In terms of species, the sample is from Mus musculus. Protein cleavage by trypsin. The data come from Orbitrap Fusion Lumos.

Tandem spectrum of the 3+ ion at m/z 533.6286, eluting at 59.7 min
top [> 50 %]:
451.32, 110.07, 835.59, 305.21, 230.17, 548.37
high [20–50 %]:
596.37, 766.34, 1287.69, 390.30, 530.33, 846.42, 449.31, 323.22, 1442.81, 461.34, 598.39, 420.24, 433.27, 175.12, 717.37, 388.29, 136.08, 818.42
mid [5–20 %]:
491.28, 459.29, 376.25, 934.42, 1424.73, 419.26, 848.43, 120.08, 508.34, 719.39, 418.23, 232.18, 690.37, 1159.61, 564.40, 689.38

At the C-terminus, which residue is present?
K, lysine.

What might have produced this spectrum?
  [+304.2071]-ADC[+57.0215]DVSVPK[+304.2071] 0.99

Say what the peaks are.
y1 at 451.32 | intact tag at 305.21 | y2 at 548.37 | b4 at 766.34 | b2 at 491.28 | b1 at 376.25 | b6-H2O at 934.42

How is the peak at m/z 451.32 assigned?
m/z: 451.32 | Ion: y1 | Description: the last residue (K), charge 1+